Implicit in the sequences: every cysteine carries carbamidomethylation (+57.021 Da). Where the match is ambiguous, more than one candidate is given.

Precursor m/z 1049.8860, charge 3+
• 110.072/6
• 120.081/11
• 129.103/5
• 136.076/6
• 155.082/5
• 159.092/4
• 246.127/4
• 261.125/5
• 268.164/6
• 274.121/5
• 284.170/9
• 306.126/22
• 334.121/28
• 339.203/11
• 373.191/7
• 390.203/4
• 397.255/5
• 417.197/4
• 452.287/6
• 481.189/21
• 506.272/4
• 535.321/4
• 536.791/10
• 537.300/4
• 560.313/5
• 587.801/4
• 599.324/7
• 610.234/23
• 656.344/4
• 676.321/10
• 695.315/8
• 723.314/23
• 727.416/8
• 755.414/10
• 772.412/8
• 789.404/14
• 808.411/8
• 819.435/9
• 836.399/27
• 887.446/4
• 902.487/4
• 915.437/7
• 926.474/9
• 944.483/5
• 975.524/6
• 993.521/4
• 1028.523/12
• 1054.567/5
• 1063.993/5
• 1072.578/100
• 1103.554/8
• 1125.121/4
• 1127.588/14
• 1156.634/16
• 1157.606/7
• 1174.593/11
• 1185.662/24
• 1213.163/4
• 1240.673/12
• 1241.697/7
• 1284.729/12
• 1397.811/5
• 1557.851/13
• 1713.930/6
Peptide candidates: {"M(ox)WFEILPGLAIM(ox)GVCLVIPGVSTAYIHK": "99%"}
PTMs: oxidation on M1 and oxidation on M12 | Formula: C147H231N33O37S3 | Theoretical neutral mass: 3146.6371 Da | Mass error: -0.3 ppm | Share of listed intensity explained: 75% | Bond coverage: 18 of 27 | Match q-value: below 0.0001 | Organism: Mus musculus
Identified fragments: H immonium 110.072 | F immonium 120.081 | y1-H2O 129.103 | Y immonium 136.076 | int PG 155.082 | W immonium 159.092 | int CL-CO 246.127 | int IM(ox) 261.125 | int LPG 268.164 | int CL 274.121 | y2 284.170 | a2 306.126 | b2 334.121 | int PGLA 339.203 | int VCL 373.191 | int FEI 390.203 | y3 397.255 | int PGLAI 452.287 | b3 481.189 | y10(2+) 536.791 | y4 560.313 | int PGLAIM(ox) 599.324 | b4 610.234 | b5 723.314 | y7 819.435 | b6 836.399 | b7-H2O 915.437 | b8-CH4SO 926.474 | y9 975.524 | y10-H2O 1054.567 | y10 1072.578 | b9 1103.554 | y22(2+) 1156.634 | b10 1174.593 | y11 1185.662 | y23(2+) 1213.163 | y12 1284.729 | y13 1397.811 | y14 1557.851 | y16 1713.930

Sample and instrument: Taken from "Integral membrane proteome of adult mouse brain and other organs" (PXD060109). Derived from Mus musculus. enzyme=trypsin.